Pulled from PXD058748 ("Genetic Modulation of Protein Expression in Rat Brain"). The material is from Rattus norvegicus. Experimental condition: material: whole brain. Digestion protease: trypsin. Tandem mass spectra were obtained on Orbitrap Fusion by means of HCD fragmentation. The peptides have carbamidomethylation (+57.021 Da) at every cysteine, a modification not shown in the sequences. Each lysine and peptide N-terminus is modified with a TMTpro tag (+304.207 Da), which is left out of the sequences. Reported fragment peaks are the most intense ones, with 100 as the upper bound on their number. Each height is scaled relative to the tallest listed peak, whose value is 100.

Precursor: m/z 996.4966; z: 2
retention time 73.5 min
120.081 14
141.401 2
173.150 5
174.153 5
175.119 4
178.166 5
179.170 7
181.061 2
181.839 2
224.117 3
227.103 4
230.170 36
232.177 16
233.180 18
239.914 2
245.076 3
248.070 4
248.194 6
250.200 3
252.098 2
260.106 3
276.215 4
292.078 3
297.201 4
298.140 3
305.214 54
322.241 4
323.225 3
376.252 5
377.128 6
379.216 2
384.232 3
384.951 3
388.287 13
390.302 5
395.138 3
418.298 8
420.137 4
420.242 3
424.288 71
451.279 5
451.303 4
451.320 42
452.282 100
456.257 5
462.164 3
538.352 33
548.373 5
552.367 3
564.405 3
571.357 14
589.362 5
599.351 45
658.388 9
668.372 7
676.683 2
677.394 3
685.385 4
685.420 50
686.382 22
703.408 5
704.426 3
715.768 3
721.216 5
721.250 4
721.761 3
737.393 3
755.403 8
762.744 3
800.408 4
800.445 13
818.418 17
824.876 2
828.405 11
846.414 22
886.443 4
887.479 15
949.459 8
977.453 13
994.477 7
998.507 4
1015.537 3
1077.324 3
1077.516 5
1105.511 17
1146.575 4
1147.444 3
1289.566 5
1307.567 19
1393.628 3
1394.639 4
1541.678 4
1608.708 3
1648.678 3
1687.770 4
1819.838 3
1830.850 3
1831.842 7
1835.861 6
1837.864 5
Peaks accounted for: 451.320 [y1] | 538.352 [y2] | 685.420 [y3] | 800.445 [y4] | 887.479 [y5] | 1015.537 [y6] | 1146.575 [y7] | 1393.628 [y9] | 452.282 [b1] | 599.351 [b2] | 686.382 [b3] | 846.414 [b4] | 977.453 [b5] | 1105.511 [b6] | 1307.567 [b8] | 1541.678 [b10] | 998.507 [y6-NH3] | 668.372 [b3-H2O] | 828.405 [b4-H2O] | 1289.566 [b8-H2O] | 424.288 [a1] | 571.357 [a2] | 658.388 [a3] | 818.418 [a4] | 949.459 [a5] | 1077.516 [a6] | 248.070 [internal-SC] | 260.106 [internal-MQ] | 292.078 [internal-CM] | 377.128 [internal-FSC-H2O] | 395.138 [internal-FSC] | 420.137 [internal-CMQ] | 462.164 [internal-MQSD] | 120.081 [imm. F] | 305.214 [tag ion] | 1394.639 [y9 isotope]
Likeliest peptide: FFSCMQSDFSK
Confidence: 99%
Modifications: only the fixed ones; Precursor mass error: +0.4 ppm; Bond coverage: 10 of 10; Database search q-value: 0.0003; Protein match: NAD-dependent protein deacetylase sirtuin-2 (Sirt2, Q5RJQ4); Position in protein: 206-216; Measured neutral mass: 1990.979 Da; Order not shown by the fragments: none